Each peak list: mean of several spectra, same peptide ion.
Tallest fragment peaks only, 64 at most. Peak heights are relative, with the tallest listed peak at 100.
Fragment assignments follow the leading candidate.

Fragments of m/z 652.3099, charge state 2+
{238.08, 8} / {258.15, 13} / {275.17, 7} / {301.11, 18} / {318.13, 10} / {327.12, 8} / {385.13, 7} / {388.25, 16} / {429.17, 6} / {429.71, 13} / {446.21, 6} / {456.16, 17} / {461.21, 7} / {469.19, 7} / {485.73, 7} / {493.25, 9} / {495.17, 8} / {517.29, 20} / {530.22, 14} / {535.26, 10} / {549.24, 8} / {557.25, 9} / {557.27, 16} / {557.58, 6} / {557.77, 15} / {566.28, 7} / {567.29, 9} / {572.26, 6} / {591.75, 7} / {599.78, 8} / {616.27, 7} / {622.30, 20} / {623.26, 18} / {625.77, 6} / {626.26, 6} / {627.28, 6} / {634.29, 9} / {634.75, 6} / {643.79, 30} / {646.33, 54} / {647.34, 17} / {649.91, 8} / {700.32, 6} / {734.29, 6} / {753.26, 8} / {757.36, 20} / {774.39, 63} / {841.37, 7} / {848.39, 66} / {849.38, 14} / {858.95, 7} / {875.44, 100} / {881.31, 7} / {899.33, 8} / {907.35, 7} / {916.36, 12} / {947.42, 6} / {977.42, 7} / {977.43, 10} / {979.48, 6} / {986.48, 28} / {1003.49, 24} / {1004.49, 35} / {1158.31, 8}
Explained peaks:
- 275.17: y2
- 388.25: y3
- 517.29: y4
- 646.33: y5
- 774.39: y6
- 875.44: y7
- 1003.49: y8
- 566.28: y9++
- 301.11: b3
- 429.17: b4
- 530.22: b5
- 916.36: b8
- 258.15: y2-NH3
- 757.36: y6-NH3
- 429.71: y7-NH3++
- 986.48: y8-NH3
- 493.25: y8-H2O++
- 557.27: y9-H2O++
- 557.77: y9-NH3++
- 899.33: b8-NH3
- 643.79: parent-NH3++
- 647.34: y5 iso1
Hits:
* DGQQTQEELQK (confidence 99%)
Elemental formula: C52H86N16O23
Intensity explained: 54%
Order not shown by the fragments: D1-G2, Q10-K11

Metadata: The sample was obtained from Zea mays. Fragmentation technique: CID.